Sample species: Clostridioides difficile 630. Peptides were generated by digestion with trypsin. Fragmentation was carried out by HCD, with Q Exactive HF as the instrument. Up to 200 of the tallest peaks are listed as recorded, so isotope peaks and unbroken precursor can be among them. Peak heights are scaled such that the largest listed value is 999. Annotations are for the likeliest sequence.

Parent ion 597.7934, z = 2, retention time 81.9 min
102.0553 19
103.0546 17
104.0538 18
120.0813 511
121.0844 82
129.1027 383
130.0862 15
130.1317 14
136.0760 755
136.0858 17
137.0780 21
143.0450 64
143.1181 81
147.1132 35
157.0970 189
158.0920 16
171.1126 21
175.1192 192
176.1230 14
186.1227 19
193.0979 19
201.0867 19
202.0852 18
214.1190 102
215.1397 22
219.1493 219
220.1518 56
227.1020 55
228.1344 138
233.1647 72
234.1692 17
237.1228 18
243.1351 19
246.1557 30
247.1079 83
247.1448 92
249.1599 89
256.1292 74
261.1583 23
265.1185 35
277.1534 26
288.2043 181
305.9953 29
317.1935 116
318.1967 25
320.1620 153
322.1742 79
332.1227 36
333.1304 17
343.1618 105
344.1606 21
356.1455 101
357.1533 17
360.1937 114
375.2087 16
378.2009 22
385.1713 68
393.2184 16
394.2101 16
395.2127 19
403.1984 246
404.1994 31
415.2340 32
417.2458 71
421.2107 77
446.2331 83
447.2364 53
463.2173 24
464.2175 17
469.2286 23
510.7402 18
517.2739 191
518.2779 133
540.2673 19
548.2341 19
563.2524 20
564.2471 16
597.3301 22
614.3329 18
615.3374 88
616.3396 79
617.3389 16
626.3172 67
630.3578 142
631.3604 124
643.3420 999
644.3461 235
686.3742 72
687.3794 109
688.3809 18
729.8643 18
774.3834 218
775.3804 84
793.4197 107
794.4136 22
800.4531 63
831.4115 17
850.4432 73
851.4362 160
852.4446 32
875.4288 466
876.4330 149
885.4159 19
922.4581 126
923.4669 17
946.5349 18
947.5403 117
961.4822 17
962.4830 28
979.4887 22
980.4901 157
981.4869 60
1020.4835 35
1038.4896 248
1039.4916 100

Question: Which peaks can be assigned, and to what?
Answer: [(102.0553, "Imm-E"), (104.0538, "Imm-M"), (129.1027, "a1"), (136.0760, "Imm-Y"), (137.0780, "Imm-Y M+1"), (157.0970, "b1"), (158.0920, "y1-NH3"), (175.1192, "y1"), (176.1230, "y1 M+1"), (215.1397, "int. EI-CO"), (227.1020, "int. PE"), (237.1228, "int. YT-CO"), (243.1351, "int. EI"), (247.1079, "int. YT-H2O"), (265.1185, "int. YT"), (288.2043, "y2"), (320.1620, "b2"), (322.1742, "y5++"), (356.1455, "int. PEE"), (393.2184, "a3"), (403.1984, "b3-H2O"), (404.1994, "b3-H2O M+1"), (417.2458, "y3"), (421.2107, "b3"), (469.2286, "int. PEEI"), (510.7402, "y8-H2O++"), (626.3172, "y5-NH3"), (643.3420, "y5"), (644.3461, "y5 M+1"), (774.3834, "y6"), (775.3804, "y6 M+1"), (875.4288, "y7"), (876.4330, "y7 M+1"), (1020.4835, "b8"), (1038.4896, "y8"), (1039.4916, "y8 M+1")]

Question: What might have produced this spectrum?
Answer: [Carbamyl]-LYTMPEEIR, 0.85

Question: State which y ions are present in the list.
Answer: y1, y2, y3, y5, y6, y7 and y8.

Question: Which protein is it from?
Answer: Stage IV sporulation protein A (spoIVA, Q182W3), residues 460 to 468.